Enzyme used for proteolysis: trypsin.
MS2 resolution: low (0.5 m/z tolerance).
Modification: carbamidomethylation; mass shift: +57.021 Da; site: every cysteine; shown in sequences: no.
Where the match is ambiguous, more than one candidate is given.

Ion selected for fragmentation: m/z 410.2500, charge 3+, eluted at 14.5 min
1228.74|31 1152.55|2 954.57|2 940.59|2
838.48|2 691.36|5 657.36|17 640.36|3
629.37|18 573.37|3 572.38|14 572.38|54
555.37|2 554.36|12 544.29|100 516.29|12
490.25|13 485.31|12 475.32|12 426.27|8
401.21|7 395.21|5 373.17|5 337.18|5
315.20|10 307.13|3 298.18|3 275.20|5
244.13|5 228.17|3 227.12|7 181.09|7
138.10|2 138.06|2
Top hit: SRVSNLPTVKK (confidence 0.90)
Modifications: none | Chemical formula: C53H97N17O16 | Monoisotopic mass: 1227.7299 Da | Precursor mass error: -1.4 ppm | Bonds covered: 5 of 10 | Precursor neutral mass: 1227.728 Da | Order taken from the database: S1-R2, V3-N5, T8-V9
Identified fragments: 275.20 (y_2) | 475.32 (y_4) | 572.38 (y_5) | 244.13 (b_2) | 544.29 (b_5) | 657.36 (b_6) | 954.57 (b_9) | 554.36 (y_5-H2O) | 227.12 (b_2-NH3) | 640.36 (b_6-NH3) | 838.48 (b_8-NH3) | 315.20 (a_3) | 516.29 (a_5) | 629.37 (a_6)